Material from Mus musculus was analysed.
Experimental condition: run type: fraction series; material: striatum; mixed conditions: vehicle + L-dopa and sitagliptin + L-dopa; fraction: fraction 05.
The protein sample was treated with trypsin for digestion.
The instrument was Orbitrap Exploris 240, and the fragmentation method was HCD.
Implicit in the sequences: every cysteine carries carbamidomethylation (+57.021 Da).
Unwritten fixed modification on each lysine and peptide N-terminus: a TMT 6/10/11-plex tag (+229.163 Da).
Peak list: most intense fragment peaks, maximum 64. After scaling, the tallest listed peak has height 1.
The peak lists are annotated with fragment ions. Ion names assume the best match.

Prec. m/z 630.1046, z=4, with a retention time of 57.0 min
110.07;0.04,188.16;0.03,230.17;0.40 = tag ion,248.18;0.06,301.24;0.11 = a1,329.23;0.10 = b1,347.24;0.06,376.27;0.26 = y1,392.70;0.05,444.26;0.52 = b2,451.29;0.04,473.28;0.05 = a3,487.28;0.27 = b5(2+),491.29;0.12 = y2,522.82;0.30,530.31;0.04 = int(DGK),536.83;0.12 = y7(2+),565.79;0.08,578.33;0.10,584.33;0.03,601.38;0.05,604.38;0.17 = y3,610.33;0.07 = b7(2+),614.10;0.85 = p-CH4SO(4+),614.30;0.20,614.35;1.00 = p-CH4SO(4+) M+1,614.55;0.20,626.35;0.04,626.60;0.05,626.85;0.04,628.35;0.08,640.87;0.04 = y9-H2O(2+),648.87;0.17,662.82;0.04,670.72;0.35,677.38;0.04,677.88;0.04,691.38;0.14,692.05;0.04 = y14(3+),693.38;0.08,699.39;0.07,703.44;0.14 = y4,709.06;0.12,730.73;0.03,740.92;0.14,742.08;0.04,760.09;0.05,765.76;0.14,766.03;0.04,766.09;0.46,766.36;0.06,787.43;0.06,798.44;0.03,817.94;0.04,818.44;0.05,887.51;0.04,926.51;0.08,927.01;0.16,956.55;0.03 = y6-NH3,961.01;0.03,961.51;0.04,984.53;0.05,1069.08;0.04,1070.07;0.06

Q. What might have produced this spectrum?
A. VDGKDVM[Oxidation]PEVNRVLDK
P(correct): 99%
Alternative assignments: none

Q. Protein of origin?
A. Glucose-6-phosphate isomerase (Gpi, P06745), residues 113 to 128 (shared; other genes: 1).

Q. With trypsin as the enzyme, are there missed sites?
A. After K4 and R12; 2 in total.

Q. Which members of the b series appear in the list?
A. b1, b2, b5 and b7.